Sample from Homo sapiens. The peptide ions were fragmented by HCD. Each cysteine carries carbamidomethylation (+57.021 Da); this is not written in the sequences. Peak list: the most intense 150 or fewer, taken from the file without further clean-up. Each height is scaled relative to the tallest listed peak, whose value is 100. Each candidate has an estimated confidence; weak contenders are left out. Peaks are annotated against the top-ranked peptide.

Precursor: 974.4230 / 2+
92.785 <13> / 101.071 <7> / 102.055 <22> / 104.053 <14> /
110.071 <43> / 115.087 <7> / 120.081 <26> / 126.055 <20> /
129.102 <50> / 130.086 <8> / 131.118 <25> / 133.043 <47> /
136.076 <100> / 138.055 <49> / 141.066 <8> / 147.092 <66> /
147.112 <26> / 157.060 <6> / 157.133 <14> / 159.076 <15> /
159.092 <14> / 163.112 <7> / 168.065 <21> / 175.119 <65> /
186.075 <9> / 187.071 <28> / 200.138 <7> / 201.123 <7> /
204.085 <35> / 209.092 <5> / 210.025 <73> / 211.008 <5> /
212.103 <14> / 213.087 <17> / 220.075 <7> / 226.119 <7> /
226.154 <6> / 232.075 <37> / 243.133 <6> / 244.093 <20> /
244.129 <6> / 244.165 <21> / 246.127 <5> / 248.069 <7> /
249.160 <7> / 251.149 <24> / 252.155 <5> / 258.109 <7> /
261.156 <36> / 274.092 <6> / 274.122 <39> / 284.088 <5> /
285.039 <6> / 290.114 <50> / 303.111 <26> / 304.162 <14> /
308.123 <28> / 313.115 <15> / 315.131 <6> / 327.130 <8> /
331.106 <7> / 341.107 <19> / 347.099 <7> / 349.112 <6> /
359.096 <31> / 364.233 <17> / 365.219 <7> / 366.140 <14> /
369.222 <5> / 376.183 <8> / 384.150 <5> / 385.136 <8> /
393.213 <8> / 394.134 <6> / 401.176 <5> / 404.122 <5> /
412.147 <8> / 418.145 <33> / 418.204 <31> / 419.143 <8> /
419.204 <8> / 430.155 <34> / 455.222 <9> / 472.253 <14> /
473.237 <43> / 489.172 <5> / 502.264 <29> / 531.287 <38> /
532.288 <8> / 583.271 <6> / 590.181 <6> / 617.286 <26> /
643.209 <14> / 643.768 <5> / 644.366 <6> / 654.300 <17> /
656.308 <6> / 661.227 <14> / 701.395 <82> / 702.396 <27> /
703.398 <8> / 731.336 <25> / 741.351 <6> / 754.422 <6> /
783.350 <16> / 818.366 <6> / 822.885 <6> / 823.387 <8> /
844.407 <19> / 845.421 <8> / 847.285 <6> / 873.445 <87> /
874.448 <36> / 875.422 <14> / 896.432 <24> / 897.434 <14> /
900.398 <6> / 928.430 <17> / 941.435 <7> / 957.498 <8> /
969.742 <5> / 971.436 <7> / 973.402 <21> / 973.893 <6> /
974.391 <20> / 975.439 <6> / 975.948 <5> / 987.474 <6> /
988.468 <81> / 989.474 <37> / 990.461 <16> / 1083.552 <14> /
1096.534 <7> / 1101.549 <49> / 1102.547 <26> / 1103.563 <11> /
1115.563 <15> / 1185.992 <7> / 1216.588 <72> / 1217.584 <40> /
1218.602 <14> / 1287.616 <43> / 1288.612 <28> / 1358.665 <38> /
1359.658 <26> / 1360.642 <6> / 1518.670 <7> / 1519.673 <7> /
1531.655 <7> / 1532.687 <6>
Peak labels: y1 at 175.119, y2 at 304.162, y3 at 418.204, y4 at 531.287, y5 at 644.366, y6 at 701.395, y8 at 873.445, y9 at 988.468, y10 at 1101.549, y11 at 1216.588, y12 at 1287.616, y13 at 1358.665, y14 at 1518.670, b2 at 187.071, b3 at 244.093, b5 at 430.155, b6 at 590.181, b7 at 661.227, b9 at 847.285, y3-NH3 at 401.176, y9-NH3 at 971.436, y10-H2O at 1083.552, b4-H2O at 341.107, b5-H2O at 412.147, b7-H2O at 643.209, a2 at 159.076, int(AAD) at 258.109, int(ACA) at 303.111, int(DAC) at 347.099, int(GDAC) at 404.122, E immonium at 102.055, C(cam) immonium at 133.043, y3 isotope at 419.204, y4 isotope at 532.288, y6 isotope at 702.396, y6 2nd isotope at 703.398, y8 isotope at 874.448, y9 isotope at 989.474, y10 isotope at 1102.547, y11 isotope at 1217.584, y12 isotope at 1288.612, y13 isotope at 1359.658, y14 isotope at 1519.673
Best hit: GEGDACAADIDGDGILNER, near certain
PTMs: only the fixed ones; Elemental formula: C76H122N24O34S; Monoisotopic mass: 1946.8276 Da; Error: +2.0 ppm; Bonds covered: 15 of 18; Species: Homo sapiens; Stretches of unproven order: G1-E2, D4-A5, G12-D13